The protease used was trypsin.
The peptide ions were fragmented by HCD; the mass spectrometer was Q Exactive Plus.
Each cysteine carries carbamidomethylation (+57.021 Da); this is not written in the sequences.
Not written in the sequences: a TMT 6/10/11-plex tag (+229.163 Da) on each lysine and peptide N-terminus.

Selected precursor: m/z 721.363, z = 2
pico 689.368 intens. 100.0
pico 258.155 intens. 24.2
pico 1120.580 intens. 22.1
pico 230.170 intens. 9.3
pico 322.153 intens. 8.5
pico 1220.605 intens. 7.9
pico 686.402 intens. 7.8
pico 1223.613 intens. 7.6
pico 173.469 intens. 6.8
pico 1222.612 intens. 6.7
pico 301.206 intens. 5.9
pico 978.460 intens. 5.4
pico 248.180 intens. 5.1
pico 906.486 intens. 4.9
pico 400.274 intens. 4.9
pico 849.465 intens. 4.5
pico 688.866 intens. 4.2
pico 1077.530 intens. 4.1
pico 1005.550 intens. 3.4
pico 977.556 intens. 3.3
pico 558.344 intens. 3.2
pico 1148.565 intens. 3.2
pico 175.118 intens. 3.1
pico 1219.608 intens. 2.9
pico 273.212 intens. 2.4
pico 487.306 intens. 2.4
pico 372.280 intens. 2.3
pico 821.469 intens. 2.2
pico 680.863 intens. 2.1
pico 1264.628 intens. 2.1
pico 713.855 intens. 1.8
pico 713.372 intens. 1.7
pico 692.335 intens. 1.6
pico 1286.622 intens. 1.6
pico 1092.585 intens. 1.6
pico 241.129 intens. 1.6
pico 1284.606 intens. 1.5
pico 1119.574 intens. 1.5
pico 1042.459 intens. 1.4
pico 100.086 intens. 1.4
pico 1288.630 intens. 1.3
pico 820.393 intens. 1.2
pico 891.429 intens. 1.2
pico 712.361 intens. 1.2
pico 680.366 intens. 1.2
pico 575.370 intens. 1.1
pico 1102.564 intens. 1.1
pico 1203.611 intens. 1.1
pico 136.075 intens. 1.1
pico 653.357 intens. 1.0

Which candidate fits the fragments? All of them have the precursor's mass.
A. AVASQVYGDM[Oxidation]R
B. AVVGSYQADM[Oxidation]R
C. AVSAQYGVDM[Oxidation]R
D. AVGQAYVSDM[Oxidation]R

Option: C; peptide: AVSAQYGVDM[Oxidation]R.

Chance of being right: 0.90
Peak identities:
| m/z | ion |
|---|---|
| 689.368 | p-CH4SO(2+) |
| 258.155 | y2-CH4SO |
| 1120.580 | b9 |
| 230.170 | cleaved tag |
| 322.153 | y2 |
| 686.402 | b5 |
| 301.206 | b1 |
| 978.460 | y9-CH4SO |
| 906.486 | b7 |
| 400.274 | b2 |
| 849.465 | b6 |
| 1077.530 | y10-CH4SO |
| 1005.550 | b8 |
| 977.556 | a8 |
| 558.344 | b4 |
| 175.118 | y1 |
| 273.212 | a1 |
| 487.306 | b3 |
| 372.280 | a2 |
| 821.469 | a6 |
| 692.335 | y6-CH4SO |
| 1092.585 | a9 |
| 1042.459 | y9 |
| 820.393 | y7-CH4SO |
| 891.429 | y8-CH4SO |
| 712.361 | p-H2O(2+) |
| 1102.564 | b9-H2O |
| 1203.611 | b10-CH4SO |
| 136.075 | immonium Y |